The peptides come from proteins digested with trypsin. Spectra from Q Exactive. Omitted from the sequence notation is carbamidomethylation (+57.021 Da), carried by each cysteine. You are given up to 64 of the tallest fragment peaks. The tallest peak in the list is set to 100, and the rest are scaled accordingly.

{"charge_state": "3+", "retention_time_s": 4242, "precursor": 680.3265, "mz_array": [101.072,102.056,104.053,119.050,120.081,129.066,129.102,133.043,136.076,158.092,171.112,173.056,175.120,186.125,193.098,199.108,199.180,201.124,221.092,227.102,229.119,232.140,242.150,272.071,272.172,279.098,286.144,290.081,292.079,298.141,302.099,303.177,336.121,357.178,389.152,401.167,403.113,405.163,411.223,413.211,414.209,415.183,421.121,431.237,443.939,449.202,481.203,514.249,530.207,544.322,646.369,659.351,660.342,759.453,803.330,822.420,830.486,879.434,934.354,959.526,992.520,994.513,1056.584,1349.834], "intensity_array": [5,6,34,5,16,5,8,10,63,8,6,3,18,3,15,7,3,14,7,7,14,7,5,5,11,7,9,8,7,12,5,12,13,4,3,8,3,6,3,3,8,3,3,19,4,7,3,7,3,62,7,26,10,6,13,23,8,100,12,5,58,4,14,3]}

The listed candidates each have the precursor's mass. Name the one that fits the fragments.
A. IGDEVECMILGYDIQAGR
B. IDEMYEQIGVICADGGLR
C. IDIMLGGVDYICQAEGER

IGDEVECMILGYDIQAGR, labeled A.

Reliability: 0.99
Annotation: y1 = 175.120; y2 = 232.140; y3 = 303.177; y4 = 431.237; y5 = 544.322; y6 = 659.351; y7 = 822.420; y8 = 879.434; y9 = 992.520; b2 = 171.112; b3 = 286.144; b4 = 415.183; b5 = 514.249; b7 = 803.330; b8 = 934.354; y1-NH3 = 158.092; y4-NH3 = 414.209; int(AG) = 129.066; int(GD) = 173.056; int(GY-CO) = 193.098; int(EV-CO) = 201.124; int(GY) = 221.092; int(EV) = 229.119; int(IQ) = 242.150; int(EC-H2O) = 272.071; int(YD) = 279.098; int(EC) = 290.081; int(CM) = 292.079; int(GDE) = 302.099; int(GYD) = 336.121; int(DIQ) = 357.178; int(VEC) = 389.152; int(GDEV) = 401.167; int(ECM-H2O) = 403.113; int(CMI) = 405.163; int(ECM) = 421.121; int(LGYD) = 449.202; immonium Q = 101.072; immonium E = 102.056; immonium M = 104.053; immonium C(cam) = 133.043; immonium Y = 136.076